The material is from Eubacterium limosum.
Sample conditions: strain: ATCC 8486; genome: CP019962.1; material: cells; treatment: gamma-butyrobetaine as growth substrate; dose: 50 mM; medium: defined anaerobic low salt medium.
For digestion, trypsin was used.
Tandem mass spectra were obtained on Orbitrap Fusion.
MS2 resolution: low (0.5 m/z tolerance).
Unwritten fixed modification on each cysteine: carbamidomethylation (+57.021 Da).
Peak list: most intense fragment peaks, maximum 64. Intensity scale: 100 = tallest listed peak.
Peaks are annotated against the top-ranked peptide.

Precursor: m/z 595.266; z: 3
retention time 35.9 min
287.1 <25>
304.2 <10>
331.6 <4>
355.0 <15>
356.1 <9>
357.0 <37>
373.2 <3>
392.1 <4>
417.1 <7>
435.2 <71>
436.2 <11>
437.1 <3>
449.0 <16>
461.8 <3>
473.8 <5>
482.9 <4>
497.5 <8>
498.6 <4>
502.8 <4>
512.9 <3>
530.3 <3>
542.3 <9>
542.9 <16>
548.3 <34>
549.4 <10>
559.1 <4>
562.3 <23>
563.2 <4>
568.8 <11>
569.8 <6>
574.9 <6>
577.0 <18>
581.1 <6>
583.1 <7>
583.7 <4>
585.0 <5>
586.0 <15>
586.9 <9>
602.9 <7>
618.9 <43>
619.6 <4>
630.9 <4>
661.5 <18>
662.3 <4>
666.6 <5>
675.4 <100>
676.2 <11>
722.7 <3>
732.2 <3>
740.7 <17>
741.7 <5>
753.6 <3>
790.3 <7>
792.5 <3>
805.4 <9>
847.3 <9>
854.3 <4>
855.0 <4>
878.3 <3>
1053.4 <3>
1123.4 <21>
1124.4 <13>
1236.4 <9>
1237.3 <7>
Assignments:
m/z 304.2: y2
m/z 435.2: y3
m/z 548.3: y4
m/z 661.5: y5
m/z 790.3: y6
m/z 847.3: b7
m/z 1123.4: b9
m/z 562.3: b9(2+)
m/z 1236.4: b10
m/z 618.9: b10(2+)
m/z 675.4: b11(2+)
m/z 740.7: b12(2+)
m/z 805.4: b13(2+)
m/z 287.1: y2-17
m/z 530.3: y4-18
m/z 436.2: y3+i
m/z 549.4: y4+i
m/z 662.3: y5+i
m/z 1124.4: b9+i
m/z 1237.3: b10+i
Suggested sequence: IECAEEDFELLMER [almost certain]
Elemental formula: C75H118N18O28S2; Calculated monoisotopic mass: 1782.7804 Da; Explained intensity: 59%; Backbone bonds with an ion: 7 of 13; Precursor neutral mass: 1782.776 Da; Order taken from the database: I1-D7